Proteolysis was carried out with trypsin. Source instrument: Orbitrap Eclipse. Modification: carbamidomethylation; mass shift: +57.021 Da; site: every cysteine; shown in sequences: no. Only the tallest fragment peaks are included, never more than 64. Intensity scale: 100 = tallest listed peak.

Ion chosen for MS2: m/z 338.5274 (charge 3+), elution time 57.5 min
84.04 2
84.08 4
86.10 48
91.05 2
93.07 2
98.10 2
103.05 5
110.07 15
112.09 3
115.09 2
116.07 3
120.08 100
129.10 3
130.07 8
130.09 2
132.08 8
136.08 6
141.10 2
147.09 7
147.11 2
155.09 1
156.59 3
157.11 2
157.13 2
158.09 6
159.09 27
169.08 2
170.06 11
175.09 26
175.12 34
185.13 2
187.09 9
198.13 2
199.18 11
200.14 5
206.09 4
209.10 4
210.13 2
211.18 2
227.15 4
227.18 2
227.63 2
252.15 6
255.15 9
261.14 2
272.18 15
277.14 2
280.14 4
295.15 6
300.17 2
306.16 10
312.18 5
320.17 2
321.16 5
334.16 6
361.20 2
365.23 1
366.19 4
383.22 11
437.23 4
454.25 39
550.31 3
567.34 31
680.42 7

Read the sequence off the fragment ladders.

The precursor is at m/z 338.5274, its charge is 3+, and its neutral mass is 1012.560 Da.

y series | from C-terminus | start H2O + H+ (19.018):
y1 175.12: +156.10 = R
y2 312.18: +137.06 = H
y3 383.22: +71.04 = A
y4 454.25: +71.03 = A
y5 567.34: +113.09 = L/I
y6 680.42: +113.08 = L/I
Remainder from the last y ion to MH+: 333.15 = a gap that could be F + W

Partial sequence: (333.15 Da)LLAAHR. L stands for leucine or isoleucine, which have the same mass.

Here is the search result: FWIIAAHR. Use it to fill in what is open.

FW accounts for the 333.15 gap (calc. 333.148).
Its calculated mass is 1012.561 Da, and the precursor gives 1012.560.

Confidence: confident, 99%
Fragment matches:
mz,ion
120.08,imm. F
86.10,imm. L/I
454.25,y4
175.12,y1
567.34,y5
159.09,imm. W
110.07,imm. H
272.18,internal WI-CO
199.18,internal II-CO
383.22,y3
306.16,a2
680.42,y6
295.15,y2-NH3
334.16,b2
158.09,y1-NH3
312.18,y2
437.23,y4-NH3
209.10,internal AH
280.14,internal AAH
366.19,y3-NH3
550.31,y5-NH3
156.59,y2++
112.09,imm. R-NH3
300.17,internal WI
227.18,internal II
185.13,internal IA
157.11,y1-H2O
227.63,y4++
157.13,internal IA-CO